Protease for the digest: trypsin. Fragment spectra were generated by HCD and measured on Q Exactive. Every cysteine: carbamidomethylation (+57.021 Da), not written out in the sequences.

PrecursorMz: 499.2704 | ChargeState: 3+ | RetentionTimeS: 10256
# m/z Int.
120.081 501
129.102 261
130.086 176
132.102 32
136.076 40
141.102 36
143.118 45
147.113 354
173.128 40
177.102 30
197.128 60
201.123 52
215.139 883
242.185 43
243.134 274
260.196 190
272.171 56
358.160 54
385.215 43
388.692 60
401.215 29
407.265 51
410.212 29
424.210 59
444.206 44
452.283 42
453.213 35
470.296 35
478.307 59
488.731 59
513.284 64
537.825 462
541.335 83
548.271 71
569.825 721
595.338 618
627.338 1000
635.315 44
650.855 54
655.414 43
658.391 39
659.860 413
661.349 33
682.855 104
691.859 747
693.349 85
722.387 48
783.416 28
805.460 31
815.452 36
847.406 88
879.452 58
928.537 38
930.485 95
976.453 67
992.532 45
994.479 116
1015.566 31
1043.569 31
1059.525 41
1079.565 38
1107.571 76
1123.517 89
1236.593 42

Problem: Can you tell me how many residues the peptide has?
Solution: 12 residues long.

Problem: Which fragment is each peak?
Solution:
- Imm-F, 120.081
- y1-H2O, 129.102
- y1-NH3, 130.086
- y1, 147.113
- a2, 215.139
- y2-H2O, 242.185
- b2, 243.134
- y2, 260.196
- b3, 358.160
- y3, 407.265
- y4, 478.307
- y8^2, 513.284
- y9-CH4SO^2, 537.825
- y9^2, 569.825
- y6-CH4SO, 658.391
- y11-CH4SO^2, 659.860
- y11-H2O^2, 682.855
- y11^2, 691.859
- y6, 722.387
- y7-CH4SO, 805.460

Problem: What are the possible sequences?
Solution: LEDIRFPM(+15.99)AFIK
Probability: 95%